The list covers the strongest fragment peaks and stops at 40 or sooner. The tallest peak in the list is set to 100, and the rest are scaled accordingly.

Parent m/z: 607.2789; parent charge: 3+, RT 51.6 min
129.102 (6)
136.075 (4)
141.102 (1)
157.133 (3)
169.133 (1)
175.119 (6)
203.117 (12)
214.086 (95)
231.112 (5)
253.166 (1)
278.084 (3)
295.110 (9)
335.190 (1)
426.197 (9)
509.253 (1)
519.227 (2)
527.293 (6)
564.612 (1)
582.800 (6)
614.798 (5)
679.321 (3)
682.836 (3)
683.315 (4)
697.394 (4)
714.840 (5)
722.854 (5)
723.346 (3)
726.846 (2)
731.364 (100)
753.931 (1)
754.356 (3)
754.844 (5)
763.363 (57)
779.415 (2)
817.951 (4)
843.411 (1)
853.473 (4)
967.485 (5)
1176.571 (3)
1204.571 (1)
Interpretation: FM[Oxidation]PAENRDNFFIM[Oxidation]R
Assignment confidence: 90%
Monoisotopic mass: 1818.8182 Da | Error: -1.8 ppm | Explained intensity: 54% | Cleavages seen: 6 of 13 | Organism: Nasonia vitripennis | Observed mass: 1818.815 Da | Order not shown by the fragments: F1-M2, N6-D8, N9-M13
Peaks accounted for:
- 175.12: y1
- 231.11: b2-CH4SO
- 295.11: b2
- 582.80: y9-CH4SO++
- 614.80: y9++
- 679.32: y10++
- 682.84: y11-CH4SO++
- 683.32: PAENRD internal
- 714.84: y11++
- 731.36: y12-CH4SO++
- 754.36: y12-H2O++
- 754.84: y12-NH3++
- 763.36: y12++
- 779.42: y6-CH4SO
- 843.41: y6

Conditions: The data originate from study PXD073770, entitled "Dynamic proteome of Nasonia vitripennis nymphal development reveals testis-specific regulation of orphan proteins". Organism: Nasonia vitripennis. Digestion enzyme: trypsin. Measured on Q Exactive HF.